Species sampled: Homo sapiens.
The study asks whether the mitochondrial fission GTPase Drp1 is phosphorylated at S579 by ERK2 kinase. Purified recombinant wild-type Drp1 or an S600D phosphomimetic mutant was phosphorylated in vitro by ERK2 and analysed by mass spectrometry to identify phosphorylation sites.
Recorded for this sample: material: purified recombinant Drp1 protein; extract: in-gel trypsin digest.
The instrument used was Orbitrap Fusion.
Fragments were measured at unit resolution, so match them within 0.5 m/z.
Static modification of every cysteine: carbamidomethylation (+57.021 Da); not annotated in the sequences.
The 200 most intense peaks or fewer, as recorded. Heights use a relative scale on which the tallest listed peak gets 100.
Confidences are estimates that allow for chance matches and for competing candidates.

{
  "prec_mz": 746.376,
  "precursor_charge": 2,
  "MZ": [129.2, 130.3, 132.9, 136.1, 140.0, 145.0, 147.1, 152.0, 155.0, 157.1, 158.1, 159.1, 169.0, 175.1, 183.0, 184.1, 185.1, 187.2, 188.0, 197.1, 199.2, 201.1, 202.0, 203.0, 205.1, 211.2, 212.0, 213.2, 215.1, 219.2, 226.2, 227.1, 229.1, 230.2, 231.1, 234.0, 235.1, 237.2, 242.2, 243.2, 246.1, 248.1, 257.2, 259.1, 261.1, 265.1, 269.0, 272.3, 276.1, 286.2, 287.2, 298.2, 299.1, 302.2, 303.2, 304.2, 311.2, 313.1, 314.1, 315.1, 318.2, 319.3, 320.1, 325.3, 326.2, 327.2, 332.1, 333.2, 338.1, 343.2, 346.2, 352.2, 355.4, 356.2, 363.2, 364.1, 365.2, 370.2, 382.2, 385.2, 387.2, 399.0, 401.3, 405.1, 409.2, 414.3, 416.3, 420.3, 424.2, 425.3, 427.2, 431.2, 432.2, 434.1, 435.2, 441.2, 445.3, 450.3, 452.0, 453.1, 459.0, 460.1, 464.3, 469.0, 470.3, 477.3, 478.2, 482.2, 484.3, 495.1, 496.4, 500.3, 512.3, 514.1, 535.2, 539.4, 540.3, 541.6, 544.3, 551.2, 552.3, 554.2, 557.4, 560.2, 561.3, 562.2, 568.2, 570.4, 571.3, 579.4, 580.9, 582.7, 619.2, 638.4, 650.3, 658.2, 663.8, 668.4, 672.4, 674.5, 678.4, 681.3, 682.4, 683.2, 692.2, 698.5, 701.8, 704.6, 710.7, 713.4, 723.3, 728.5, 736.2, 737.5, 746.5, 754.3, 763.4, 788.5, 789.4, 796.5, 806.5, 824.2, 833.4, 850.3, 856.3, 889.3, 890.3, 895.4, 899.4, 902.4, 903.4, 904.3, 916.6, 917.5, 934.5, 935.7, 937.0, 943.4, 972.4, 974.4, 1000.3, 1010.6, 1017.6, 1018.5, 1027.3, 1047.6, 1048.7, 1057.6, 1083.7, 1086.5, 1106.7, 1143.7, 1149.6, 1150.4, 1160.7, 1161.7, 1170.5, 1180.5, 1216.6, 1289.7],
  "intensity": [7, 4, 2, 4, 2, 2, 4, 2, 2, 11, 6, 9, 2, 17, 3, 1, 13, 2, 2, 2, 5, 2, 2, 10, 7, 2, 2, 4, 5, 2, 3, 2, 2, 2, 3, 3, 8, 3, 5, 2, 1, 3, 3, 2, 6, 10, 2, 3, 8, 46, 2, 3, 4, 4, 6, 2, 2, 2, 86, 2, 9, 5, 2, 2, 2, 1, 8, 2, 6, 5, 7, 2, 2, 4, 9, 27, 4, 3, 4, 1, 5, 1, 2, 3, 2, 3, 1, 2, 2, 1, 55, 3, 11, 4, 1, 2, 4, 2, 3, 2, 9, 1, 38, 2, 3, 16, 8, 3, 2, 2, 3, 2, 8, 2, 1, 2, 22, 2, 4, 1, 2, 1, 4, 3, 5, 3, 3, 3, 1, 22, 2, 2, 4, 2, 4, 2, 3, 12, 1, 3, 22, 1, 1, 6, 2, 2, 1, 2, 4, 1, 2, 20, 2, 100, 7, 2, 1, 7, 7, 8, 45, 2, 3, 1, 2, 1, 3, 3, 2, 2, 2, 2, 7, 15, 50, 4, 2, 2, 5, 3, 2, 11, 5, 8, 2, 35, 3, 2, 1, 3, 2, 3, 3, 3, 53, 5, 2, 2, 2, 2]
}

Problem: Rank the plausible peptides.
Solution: LAEMLADRSIGCR
Match probability: 0.95

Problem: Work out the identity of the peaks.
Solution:
737.5 → p-18^2+
314.1 → b3
427.2 → b4-18
934.5 → y8
286.2 → a3
1047.6 → y9
579.4 → b11^2+
540.3 → b5-18
175.1 → y1
917.5 → y8-17
185.1 → b2
432.2 → y7^2+
157.1 → a2 or y1-18
318.2 → y2-17
459.0 → y8-18^2+
935.7 → y8 13C
445.3 → b4
1048.7 → y9 13C

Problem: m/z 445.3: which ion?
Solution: Ion b4 is the peak at m/z 445.3: the first 4 residues (LAEM), charge 1+.